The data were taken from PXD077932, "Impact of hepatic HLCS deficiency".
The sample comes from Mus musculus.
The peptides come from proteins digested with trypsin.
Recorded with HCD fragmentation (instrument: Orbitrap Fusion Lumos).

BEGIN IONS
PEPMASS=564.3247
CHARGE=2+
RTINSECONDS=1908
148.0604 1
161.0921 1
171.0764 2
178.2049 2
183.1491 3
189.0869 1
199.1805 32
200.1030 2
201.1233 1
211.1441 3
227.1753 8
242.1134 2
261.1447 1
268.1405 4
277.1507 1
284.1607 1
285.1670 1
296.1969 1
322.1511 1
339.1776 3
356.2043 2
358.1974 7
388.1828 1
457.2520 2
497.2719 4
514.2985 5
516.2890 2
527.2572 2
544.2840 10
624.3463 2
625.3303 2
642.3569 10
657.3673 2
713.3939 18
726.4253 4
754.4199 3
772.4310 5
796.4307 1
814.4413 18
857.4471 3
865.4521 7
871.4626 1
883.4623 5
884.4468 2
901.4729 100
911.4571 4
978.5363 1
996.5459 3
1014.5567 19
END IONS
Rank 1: ILSTAQRPLE
How sure: 99%
Runners-up: none
Modifications: none
Calculated monoisotopic mass: 1126.6346 Da
Precursor mass error: +0.2 ppm
Matched intensity: 82%
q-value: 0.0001
Protein match: Xylulose kinase (Xylb, Q3TNA1)
Protein's organism: Mus musculus
Order taken from the database: none
Assigned peaks: 901.4729 is y8; 199.1805 is a2; 1014.5567 is y9; 713.3939 is y6; 814.4413 is y7; 642.3569 is y5; 227.1753 is b2; 358.1974 is y3; 514.2985 is y4; 883.4623 is y8-H2O; 497.2719 is y4-NH3; 996.5459 is y9-H2O; 211.1441 is internal-PL; 183.1491 is internal-PL-CO; 884.4468 is y8-NH3; 625.3303 is y5-NH3; 200.1030 is internal-AQ; 624.3463 is y5-H2O; 171.0764 is internal-ST-H2O; 356.2043 is internal-AQR; 457.2520 is internal-TAQR; 201.1233 is internal-LS; 189.0869 is internal-ST; 388.1828 is internal-STAQ; 148.0604 is y1; 285.1670 is internal-QR; 796.4307 is y7-H2O; 261.1447 is y2; 296.1969 is b3-H2O; 161.0921 is internal-ST-CO